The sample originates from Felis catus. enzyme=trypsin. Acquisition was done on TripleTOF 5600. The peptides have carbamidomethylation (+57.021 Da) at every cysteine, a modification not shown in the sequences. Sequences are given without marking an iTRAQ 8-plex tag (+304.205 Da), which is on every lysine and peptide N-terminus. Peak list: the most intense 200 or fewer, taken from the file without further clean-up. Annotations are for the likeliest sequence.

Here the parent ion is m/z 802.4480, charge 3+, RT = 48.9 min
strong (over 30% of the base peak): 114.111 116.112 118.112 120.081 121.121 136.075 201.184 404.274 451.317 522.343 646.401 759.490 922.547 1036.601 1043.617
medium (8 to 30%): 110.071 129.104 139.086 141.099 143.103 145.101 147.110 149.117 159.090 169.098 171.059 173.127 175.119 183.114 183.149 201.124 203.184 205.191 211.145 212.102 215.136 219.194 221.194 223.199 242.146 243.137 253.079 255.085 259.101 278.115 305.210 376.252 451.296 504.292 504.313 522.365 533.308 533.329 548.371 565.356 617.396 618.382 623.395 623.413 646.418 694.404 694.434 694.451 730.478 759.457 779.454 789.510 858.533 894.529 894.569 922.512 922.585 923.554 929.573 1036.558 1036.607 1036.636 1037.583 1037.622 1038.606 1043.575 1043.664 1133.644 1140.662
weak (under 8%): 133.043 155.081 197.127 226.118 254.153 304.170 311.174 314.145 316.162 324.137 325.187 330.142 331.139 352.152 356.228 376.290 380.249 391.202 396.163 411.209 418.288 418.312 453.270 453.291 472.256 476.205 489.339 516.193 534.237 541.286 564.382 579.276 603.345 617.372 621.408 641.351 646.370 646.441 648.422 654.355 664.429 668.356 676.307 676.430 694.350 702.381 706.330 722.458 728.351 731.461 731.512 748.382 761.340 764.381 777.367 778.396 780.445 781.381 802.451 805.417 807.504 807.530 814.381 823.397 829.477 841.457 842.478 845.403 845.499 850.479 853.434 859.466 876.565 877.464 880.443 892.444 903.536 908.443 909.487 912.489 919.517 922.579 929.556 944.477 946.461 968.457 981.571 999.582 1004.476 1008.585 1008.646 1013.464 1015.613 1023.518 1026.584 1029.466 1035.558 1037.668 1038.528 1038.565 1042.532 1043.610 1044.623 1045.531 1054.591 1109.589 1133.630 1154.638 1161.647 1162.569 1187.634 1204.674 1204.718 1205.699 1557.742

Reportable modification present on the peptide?
Modifications to report: none.

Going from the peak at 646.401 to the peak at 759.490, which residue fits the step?
That is a gap of 113.089, so it matches leucine or isoleucine (L/I) (residue mass 113.084).

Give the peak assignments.
114.11,reporter
116.11,reporter
118.11,reporter
121.12,reporter
133.04,immonium C(cam)
136.08,immonium Y
305.21,whole tag
316.16,internal PAF
376.29,a1
404.27,b1
451.32,y1
522.37,y2
533.33,b2
623.40,y3
646.40,b3
676.31,internal PAFCSL
676.43,y4-H2O
694.43,y4
759.49,b4
789.51,y5-H2O
802.45,p(3+)
807.53,y5
894.57,y6
922.55,b5
923.55,b5 13C
1036.56,y7-H2O
1036.60,b6
1054.59,y7
1133.64,b7
1187.63,b8-NH3
1204.67,b8

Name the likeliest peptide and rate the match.
VELLYNPAFCSLATAK
Conf.: 0.99
Alternative assignments: none

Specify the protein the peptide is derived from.
Complement C3 (C3, Q2UVX4, Bos taurus), residues 863 to 878 (not unique: other genes encoding it, 1).

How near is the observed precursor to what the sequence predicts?
-2.7 ppm, based on a calculated m/z of 802.4501.

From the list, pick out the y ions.
y1, y2, y3, y4, y5, y6 and y7.